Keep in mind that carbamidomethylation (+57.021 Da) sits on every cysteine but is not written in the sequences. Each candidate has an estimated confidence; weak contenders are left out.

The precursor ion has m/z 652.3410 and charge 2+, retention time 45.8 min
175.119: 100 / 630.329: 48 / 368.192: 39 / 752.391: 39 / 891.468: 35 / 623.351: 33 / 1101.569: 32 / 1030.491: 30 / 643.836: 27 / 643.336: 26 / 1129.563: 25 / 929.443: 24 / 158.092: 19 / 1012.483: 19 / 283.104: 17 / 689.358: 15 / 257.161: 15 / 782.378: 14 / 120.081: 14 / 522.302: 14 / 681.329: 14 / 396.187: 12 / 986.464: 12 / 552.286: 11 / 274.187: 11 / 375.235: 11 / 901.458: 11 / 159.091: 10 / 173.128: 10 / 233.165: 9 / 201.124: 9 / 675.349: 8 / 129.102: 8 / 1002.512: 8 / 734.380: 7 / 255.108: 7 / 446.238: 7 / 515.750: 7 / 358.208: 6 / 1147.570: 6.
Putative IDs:
* (pyro)-QGGGIRETFTVR: secure, 99%
Mods: cyclisation to pyroglutamate on the N-terminus | Elemental formula: C56H90N18O18 | Calculated mass: 1302.6680 Da | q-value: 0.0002 | From protein: Large ribosomal subunit protein bL19 (rplS, P9WHC9) | Position in protein: 50-61 | Protein's organism: Mycobacterium tuberculosis | Order taken from the database: Q1-G4
Identified fragments: imm F (120.081), y1-NH3 (158.092), TV-CO internal (173.128), y1 (175.119), TV internal (201.124), a4 (255.108), y2-NH3 (257.161), y2 (274.187), b4 (283.104), y3-NH3 (358.208), a5 (368.192), y3 (375.235), b5 (396.187), y7-NH3++ (446.238), b10++ (515.750), y4 (522.302), b6 (552.286), y5 (623.351), precursor-H2O++ (643.336), precursor-H2O++ M+1 (643.836), b7 (681.329), y6-H2O (734.380), y6 (752.391), b8 (782.378), y7-NH3 (891.468), a9 (901.458), b9 (929.443), a10 (1002.512), b10-H2O (1012.483), b10 (1030.491), a11 (1101.569), b11 (1129.563)

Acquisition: The sample material stems from Mycobacterium tuberculosis TBR27. Peptides were produced with trypsin as the protease. Acquired on Q Exactive.